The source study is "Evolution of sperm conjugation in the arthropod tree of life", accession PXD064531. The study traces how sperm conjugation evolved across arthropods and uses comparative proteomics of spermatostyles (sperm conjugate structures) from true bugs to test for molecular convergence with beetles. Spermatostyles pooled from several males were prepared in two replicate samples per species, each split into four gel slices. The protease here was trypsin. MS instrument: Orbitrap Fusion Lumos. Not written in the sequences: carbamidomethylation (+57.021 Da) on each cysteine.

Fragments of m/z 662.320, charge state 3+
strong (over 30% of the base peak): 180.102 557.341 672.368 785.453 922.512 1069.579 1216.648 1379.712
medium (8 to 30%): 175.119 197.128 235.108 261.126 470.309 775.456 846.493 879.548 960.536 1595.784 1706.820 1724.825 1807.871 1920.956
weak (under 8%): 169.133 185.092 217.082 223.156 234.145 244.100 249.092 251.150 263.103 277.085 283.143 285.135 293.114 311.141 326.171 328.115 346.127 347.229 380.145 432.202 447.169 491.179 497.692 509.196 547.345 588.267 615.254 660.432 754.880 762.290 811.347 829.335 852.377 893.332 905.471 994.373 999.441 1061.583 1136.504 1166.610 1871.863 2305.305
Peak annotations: y(1) at 175.119; y(4) at 470.309; y(5) at 557.341; y(6) at 672.368; y(7) at 785.453; y(8) at 922.512; y(9) at 1069.579; y(10) at 1216.648; y(11) at 1379.712; y(12)^2 at 754.880; y(13) at 1595.784; y(14) at 1724.825; y(15) at 1871.863; b(2) at 261.126; y(14)-H2O at 1706.820; y(15)-CH4SO at 1807.871; b(2)-CH4SO at 197.128; b(3)-CH4SO at 326.171; b(7)-CH4SO at 852.377; b(8)-CH4SO at 999.441; b(9)-CH4SO at 1136.504; int(SP) at 185.092; int(ES) at 217.082; int(HL-CO) at 223.156; int(M[Oxidation]E-CO) at 249.092; int(HL) at 251.150; int(M[Oxidation]E) at 277.085; int(YF-CO) at 283.143; int(FH) at 285.135; int(EY) at 293.114; int(YF) at 311.141; int(ESE-H2O) at 328.115; int(ESE) at 346.127; int(SEY) at 380.145; int(FFH) at 432.202
Call: LM[Oxidation]ESEYFFHLDSPVVR
Chance of being right: 99%
Mods: oxidation on M2; Theoretical neutral mass: 1983.9400 Da; Backbone bonds with an ion: 13 of 15; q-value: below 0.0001; From protein: Pyruvate dehydrogenase E1 component subunit beta (g.38654, A0A1B6F652); Location: 300-315; Measured neutral mass: 1983.938 Da
Another precursor seems to contribute: DFTNADLSILSK, charge 2, m/z 662.34; its peaks: y(2) at 234.145; b(2) at 263.103; y(3) at 347.229; y(5) at 547.345; y(6) at 660.432; y(7) at 775.456; y(8) at 846.493; y(9) at 960.536; y(10) at 1061.583